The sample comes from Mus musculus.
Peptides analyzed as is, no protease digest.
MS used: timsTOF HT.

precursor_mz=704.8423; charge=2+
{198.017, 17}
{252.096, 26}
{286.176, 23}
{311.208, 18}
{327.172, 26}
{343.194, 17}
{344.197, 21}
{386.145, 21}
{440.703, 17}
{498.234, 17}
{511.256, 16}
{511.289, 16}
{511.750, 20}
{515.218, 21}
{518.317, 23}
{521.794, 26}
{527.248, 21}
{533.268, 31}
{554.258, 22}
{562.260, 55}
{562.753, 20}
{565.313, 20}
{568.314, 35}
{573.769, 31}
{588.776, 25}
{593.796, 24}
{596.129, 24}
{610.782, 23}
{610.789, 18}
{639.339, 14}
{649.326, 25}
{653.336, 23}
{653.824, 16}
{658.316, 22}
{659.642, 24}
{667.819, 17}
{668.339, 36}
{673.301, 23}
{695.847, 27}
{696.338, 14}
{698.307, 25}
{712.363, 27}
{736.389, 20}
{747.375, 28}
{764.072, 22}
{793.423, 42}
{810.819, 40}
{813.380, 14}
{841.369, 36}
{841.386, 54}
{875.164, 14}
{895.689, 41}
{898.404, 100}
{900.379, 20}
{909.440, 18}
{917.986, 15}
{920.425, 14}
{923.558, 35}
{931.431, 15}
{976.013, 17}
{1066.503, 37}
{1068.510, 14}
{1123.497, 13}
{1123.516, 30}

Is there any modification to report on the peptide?
No modification to report.

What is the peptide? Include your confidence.
GDRGETGPAGPAGPIG
Match confidence: very strong

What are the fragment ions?
286.176 y3 | 343.194 y4 | 440.703 b10-H2O^2 | 498.234 b11^2 | 511.289 y6 | 515.218 b5 | 562.260 b13^2 | 568.314 y7 | 610.789 b14^2 | 639.339 y8 | 658.316 b15-H2O^2 | 667.819 y15-NH3^2 | 673.301 b7 | 695.847 precursor-H2O^2 | 696.338 precursor-NH3^2 | 736.389 y9 | 793.423 y10 | 841.386 b9 | 898.404 b10 | 1066.503 b12 | 1123.516 b13

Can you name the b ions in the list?
b5, b7, b9, b10, b11, b12, b13 and b14.

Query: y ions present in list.
y3, y4, y6, y7, y8, y9 and y10.

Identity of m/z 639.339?
m/z 639.339: y8, the last 8 residues (AGPAGPIG), charge 1+.